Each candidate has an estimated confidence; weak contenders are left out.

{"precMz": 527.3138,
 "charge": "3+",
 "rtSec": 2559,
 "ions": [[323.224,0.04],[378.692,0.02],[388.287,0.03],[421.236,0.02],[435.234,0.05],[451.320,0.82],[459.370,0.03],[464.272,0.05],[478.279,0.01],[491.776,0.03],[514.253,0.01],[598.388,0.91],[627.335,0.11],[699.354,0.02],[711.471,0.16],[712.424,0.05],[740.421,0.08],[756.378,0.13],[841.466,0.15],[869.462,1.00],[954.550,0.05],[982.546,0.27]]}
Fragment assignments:
  435.234 b7²⁺
  451.320 y1
  464.272 b4
  491.776 b8²⁺
  514.253 internal GHRY
  598.388 y2
  627.335 b5
  711.471 y3
  712.424 a6
  740.421 b6
  841.466 a7
  869.462 b7
  954.550 a8
  982.546 b8
Candidate: IGHRYIEIFK[+304.2071] [secure, 99%]
Modified residues: a TMTpro tag on K10; Theoretical neutral mass: 1578.9207 Da; Precursor error: -0.7 ppm; Explained intensity: 93%; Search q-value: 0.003

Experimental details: Material from Homo sapiens was analysed. Recorded for this sample: run type: fraction series; extract: whole proteome (no phospho-enrichment); tmt channels: vehicle (DMSO) or ALK inhibitor (AL1), monoculture or coculture with fibroblasts, 4 replicates each; fraction: 18. Proteins were proteolysed with trypsin. The mass spectrometer used for acquisition was Q Exactive.